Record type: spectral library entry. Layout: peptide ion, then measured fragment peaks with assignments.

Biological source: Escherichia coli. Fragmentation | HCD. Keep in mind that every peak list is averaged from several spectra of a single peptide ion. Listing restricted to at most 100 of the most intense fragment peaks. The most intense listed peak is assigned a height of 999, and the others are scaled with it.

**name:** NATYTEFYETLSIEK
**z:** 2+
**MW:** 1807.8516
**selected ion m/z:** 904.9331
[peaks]
> 129.102	171 y1-H2O+
> 130.087	93 y1-NH3+
> 136.076	335 Imm-Y
> 141.066	150
> 147.113	190 y1+
> 155.082	42 internal AT-H2O
> 158.093	534 a2+
> 169.061	119 b2-NH3+
> 173.092	70 internal AT
> 173.129	41
> 175.119	76
> 183.149	72
> 186.088	701 b2+
> 197.129	40 internal TL-H2O
> 203.103	47
> 208.072	36
> 211.144	65
> 213.087	61
> 215.139	102 internal TL
> 219.113	48
> 225.099	83
> 227.102	38
> 228.098	57
> 237.124	362
> 240.135	54
> 243.109	40
> 243.135	43 internal IE
> 247.108	110
> 251.114	52
> 252.098	73
> 253.082	61
> 258.145	189 y2-H2O+
> 259.140	62 a3+
> 269.125	999 b3-H2O+
> 270.108	125 b3-NH3+
> 276.155	208 y2+
> 283.144	49 internal FY-CO
> 287.135	356 b3+
> 293.113	61 internal YE
> 311.139	46 internal FY
> 318.145	60
> 326.171	33
> 348.155	113 internal TYT-H2O
> 353.145	45
> 366.166	72 internal TYT
> 376.150	117
> 378.166	76 internal TEF
> 387.166	47
> 389.239	136 y3+
> 404.193	50
> 413.203	57
> 432.187	171 b4-H2O+
> 476.272	511 y4+
> 477.198	58
> 516.210	58
> 523.218	74
> 533.235	64 b5-H2O+
> 551.245	50 b5+
> 589.356	196 y5+
> 624.266	56
> 645.254	46
> 652.262	65
> 662.277	52 b6-H2O+
> 690.404	321 y6+
> 723.334	58
> 801.435	53 y7-H2O+
> 803.388	64 y13-H2O++
> 819.446	295 y7+
> 852.376	50
> 862.441	69
> 866.394	57
> 935.410	52
> 953.424	45
> 982.510	483 y8+
> 1129.578	530 y9+
> 1240.609	72 y10-H2O+
> 1258.622	344 y10+
> 1341.649	65 y11-H2O+
> 1359.668	591 y11+
> 1504.718	51 y12-H2O+
> 1522.733	312 y12+
> 1623.779	143 y13+
END
Probability correct: 0.99